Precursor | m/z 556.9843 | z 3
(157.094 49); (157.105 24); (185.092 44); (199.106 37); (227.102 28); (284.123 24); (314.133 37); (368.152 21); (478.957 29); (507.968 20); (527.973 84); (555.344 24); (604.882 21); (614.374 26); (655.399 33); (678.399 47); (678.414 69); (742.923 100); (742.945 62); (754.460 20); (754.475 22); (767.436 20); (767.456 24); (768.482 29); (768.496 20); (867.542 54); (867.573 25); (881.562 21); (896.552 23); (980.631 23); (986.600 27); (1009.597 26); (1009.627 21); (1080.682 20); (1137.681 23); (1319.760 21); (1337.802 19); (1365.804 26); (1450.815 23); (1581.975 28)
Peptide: SPEGAGALLRKQELVT
Posterior probability: 0.90
Mods: none
Formula: C72H125N21O24
Monoisotopic mass: 1667.9206 Da
Intensity explained: 37%
Backbone bonds with an ion: 6 of 15
Protein: TNFAIP3-interacting protein 1 (TNIP1, Q15025)
Stretches of unproven order: G4-A5, G6-L8, L9-L14, V15-T16
Identified fragments:
(157.094 49) [a2]; (157.105 24) [?]; (185.092 44) [b2]; (199.106 37) [?]; (227.102 28) [?]; (284.123 24) [internal-PEG]; (314.133 37) [b3]; (368.152 21) [?]; (478.957 29) [?]; (507.968 20) [?]; (527.973 84) [y15 3+]; (555.344 24) [?]; (604.882 21) [?]; (614.374 26) [y11 2+]; (655.399 33) [?]; (678.399 47) [y13 2+]; (678.414 69) [?]; (742.923 100) [y14 2+]; (742.945 62) [?]; (754.460 20) [?]; (754.475 22) [?]; (767.436 20) [?]; (767.456 24) [?]; (768.482 29) [?]; (768.496 20) [?]; (867.542 54) [?]; (867.573 25) [?]; (881.562 21) [?]; (896.552 23) [?]; (980.631 23) [?]; (986.600 27) [y8]; (1009.597 26) [?]; (1009.627 21) [?]; (1080.682 20) [?]; (1137.681 23) [?]; (1319.760 21) [?]; (1337.802 19) [y13-H2O]; (1365.804 26) [?]; (1450.815 23) [b14]; (1581.975 28) [?]

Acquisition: Organism(s): Homo sapiens. Peptides analyzed as is, no protease digest. These spectra were measured on TripleTOF 5600.